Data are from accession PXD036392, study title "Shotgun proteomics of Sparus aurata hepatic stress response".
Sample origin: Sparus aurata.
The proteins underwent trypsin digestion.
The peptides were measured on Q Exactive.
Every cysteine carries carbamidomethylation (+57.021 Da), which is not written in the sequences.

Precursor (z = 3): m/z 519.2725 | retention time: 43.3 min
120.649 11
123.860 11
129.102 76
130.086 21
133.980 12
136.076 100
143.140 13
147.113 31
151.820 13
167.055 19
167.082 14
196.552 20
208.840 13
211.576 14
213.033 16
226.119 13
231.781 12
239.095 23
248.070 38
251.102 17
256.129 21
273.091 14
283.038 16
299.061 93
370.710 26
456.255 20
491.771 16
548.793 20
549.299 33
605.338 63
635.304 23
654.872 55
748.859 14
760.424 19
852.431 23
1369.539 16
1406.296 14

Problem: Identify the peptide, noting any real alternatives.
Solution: SCVLNLEQRPSPR (confidence 99%)

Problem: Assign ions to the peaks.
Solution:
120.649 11 ?
123.860 11 ?
129.102 76 ?
130.086 21 ?
133.980 12 ?
136.076 100 ?
143.140 13 ?
147.113 31 ?
151.820 13 ?
167.055 19 ?
167.082 14 ?
196.552 20 ?
208.840 13 ?
211.576 14 ?
213.033 16 ?
226.119 13 ?
231.781 12 ?
239.095 23 ?
248.070 38 b2
251.102 17 ?
256.129 21 ?
273.091 14 ?
283.038 16 ?
299.061 93 ?
370.710 26 y6++
456.255 20 y4
491.771 16 y8++
548.793 20 y9++
549.299 33 ?
605.338 63 y10++
635.304 23 ?
654.872 55 y11++
748.859 14 ?
760.424 19 ?
852.431 23 y7-NH3
1369.539 16 ?
1406.296 14 ?

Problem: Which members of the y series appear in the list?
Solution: y4, y6, y8, y9, y10 and y11.

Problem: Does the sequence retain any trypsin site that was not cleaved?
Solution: None.